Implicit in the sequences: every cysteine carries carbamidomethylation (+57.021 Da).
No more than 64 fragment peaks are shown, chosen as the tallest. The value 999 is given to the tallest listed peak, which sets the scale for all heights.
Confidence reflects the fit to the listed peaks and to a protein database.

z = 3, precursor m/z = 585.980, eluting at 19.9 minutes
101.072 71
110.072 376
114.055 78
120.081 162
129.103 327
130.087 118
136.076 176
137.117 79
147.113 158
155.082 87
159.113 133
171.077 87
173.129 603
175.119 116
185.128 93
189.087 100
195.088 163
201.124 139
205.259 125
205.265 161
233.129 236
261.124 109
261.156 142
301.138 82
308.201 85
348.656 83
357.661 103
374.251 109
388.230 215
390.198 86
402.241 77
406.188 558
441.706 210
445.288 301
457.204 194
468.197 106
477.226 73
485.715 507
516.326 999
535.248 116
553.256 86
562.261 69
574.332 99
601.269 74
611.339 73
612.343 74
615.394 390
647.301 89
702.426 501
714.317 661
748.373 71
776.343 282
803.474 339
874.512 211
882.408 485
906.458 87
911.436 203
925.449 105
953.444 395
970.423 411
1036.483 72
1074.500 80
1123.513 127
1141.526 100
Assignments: 147.113 (y_1), 374.251 (y_3), 445.288 (y_4), 516.326 (y_5), 615.394 (y_6), 308.201 (y_6²⁺), 702.426 (y_7), 803.474 (y_8), 402.241 (y_8²⁺), 874.512 (y_9), 114.055 (b_1), 714.317 (b_6), 357.661 (b_6²⁺), 406.188 (b_7²⁺), 882.408 (b_8), 441.706 (b_8²⁺), 953.444 (b_9), 477.226 (b_9²⁺), 1141.526 (b_11), 129.103 (y_1-H2O), 130.087 (y_1-NH3), 348.656 (b_6-H2O²⁺), 1036.483 (b_10-H2O), 1123.513 (b_11-H2O), 562.261 (b_11-H2O²⁺), 925.449 (a_9), 171.077 (int. TS-H2O), 189.087 (int. TS), 101.072 (imm(Q))
ID: [Acetyl]-ASQNRDPAATSVAAARK
P(correct): 99%
Mods: acetylation on the N-terminus
Formula: C71H122N26O26
Monoisotopic mass: 1754.9024 Da
Share of listed intensity explained: 55%
Protein match: Ubiquitin-conjugating enzyme E2 C (UBE2C, O00762)
Position in protein: 2-18
Species: Homo sapiens
Stretches of unproven order: S2-D6, A15-R16

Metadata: Origin (species): Homo sapiens. Sample conditions: strain: HEK293; material: cells; method: SILAC labelling; fraction: 05. Proteolysis: trypsin. Fragment ions were generated by HCD.